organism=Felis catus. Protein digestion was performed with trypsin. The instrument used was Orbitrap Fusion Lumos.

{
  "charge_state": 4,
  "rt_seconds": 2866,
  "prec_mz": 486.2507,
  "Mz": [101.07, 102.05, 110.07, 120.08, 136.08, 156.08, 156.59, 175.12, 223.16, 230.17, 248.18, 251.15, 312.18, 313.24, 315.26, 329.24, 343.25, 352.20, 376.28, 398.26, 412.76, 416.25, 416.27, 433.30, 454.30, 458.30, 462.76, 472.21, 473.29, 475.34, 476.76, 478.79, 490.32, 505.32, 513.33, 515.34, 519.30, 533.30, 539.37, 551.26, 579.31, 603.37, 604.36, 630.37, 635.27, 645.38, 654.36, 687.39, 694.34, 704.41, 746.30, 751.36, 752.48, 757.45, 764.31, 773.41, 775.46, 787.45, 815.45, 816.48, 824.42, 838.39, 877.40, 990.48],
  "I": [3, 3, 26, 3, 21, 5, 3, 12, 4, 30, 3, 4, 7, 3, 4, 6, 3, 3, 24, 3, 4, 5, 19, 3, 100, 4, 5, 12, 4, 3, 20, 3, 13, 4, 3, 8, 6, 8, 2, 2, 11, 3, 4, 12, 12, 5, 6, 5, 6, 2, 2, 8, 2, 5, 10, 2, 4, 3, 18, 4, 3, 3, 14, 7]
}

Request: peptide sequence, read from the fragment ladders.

With a charge of 4+, the precursor at m/z 486.2507 amounts to 1940.974 Da as a neutral molecule.

Reading from the C-terminal end, the y series starts at water plus a proton (19.018):
y1 175.12: +156.10 = R
y2 312.18: +137.06 = H
y3 472.21: +160.03 = C(+57.02)
y4 635.27: +163.06 = Y
y5 764.31: +129.04 = E
y6 877.40: +113.09 = L/I
y7 990.48: +113.08 = L/I
Spacing between the final y ion and MH+: 951.50 = an unresolved gap

Series: b; read from: N-terminus; start: a proton (1.007):
b1 329.24: +328.23 = V with the terminal +229.16
b2 416.27: +87.03 = S
b3 515.34: +99.07 = V
b4 630.37: +115.03 = D
b5 687.39: +57.02 = G
b6 815.45: +128.06 = Q

Across the two ladders, b 815.45 to the complement of y 990.48: 137.06 = H

Match = [+229.1629]-VSVDGQHLLEYC[+57.0215]HR, mass (calc.) = 1940.973 Da. The mass differences alone cannot distinguish L from I.

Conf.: 0.99
Peaks accounted for: 101.07 is imm Q | 102.05 is imm E | 110.07 is imm H | 136.08 is imm Y | 156.59 is y2++ | 175.12 is y1 | 223.16 is HL-CO internal | 230.17 is tag ion | 251.15 is HL internal | 312.18 is y2 | 329.24 is b1 | 398.26 is b2-H2O | 416.27 is b2 | 472.21 is y3 | 476.76 is b7++ | 515.34 is b3 | 533.30 is b8++ | 630.37 is b4 | 635.27 is y4 | 654.36 is b10++ | 687.39 is b5 | 746.30 is y5-H2O | 764.31 is y5 | 815.45 is b6 | 877.40 is y6 | 990.48 is y7